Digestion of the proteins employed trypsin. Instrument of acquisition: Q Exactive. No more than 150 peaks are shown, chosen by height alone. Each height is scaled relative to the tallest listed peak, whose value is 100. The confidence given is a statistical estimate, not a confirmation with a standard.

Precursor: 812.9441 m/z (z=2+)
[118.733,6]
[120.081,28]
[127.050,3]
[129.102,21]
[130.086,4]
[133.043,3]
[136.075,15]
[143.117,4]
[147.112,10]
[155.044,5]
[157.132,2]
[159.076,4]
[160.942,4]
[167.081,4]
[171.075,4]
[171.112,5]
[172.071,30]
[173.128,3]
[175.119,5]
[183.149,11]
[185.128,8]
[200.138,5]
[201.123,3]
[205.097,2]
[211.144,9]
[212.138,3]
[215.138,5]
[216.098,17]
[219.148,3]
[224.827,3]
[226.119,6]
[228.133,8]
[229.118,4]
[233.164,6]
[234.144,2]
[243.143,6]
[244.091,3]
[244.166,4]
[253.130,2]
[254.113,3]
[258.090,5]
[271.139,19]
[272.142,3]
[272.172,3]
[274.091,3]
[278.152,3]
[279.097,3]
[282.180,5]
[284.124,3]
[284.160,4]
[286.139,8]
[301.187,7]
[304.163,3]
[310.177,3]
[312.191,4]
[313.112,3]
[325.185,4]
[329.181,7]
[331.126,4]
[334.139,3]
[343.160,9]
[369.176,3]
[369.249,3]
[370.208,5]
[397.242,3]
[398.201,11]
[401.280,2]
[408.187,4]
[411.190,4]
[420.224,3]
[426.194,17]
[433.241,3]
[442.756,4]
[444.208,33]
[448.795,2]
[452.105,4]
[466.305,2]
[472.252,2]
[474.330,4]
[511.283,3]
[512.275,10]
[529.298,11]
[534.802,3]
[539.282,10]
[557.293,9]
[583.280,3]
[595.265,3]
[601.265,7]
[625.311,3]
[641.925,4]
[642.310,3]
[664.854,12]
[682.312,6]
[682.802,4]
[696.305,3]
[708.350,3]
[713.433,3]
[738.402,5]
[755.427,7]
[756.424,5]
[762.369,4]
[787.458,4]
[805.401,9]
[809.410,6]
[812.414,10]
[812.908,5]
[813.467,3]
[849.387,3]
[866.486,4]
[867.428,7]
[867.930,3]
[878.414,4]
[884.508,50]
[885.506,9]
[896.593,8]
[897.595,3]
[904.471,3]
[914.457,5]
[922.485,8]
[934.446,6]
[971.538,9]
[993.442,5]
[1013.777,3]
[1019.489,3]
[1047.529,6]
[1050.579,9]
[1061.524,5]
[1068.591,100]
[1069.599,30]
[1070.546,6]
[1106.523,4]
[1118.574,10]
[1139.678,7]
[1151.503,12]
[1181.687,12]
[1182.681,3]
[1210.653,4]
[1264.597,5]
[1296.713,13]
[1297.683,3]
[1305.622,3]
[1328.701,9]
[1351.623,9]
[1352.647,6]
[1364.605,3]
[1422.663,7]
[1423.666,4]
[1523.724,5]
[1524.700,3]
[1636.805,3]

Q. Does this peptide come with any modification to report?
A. The answer is no.

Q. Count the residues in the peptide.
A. Residue count: 16.

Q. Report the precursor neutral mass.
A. The calculation (m/z − 1.00728) × 2 returns 1623.874 Da.

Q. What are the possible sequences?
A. TGGLDLPSPITDTPLK (confidence 99%)

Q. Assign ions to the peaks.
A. 129.10 is y1-H2O; 130.09 is y1-NH3; 147.11 is y1; 159.08 is b2; 216.10 is b3; 228.13 is internal-GGL; 286.14 is internal-GLD; 301.19 is a4; 312.19 is internal-PIT; 329.18 is b4; 343.16 is internal-GGLD; 426.19 is b5-H2O; 442.76 is y8^2; 444.21 is b5; 529.30 is a6; 534.80 is y10^2; 539.28 is b6-H2O; 557.29 is b6; 787.46 is y7; 866.49 is y8-H2O; 884.51 is y8; 885.51 is y8+i; 971.54 is y9; 1050.58 is y10-H2O; 1068.59 is y10; 1069.60 is y10+i; 1181.69 is y11; 1182.68 is y11+i; 1296.71 is y12

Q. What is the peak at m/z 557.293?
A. The ion b6 accounts for m/z 557.293: the first 6 residues (TGGLDL), charge 1+.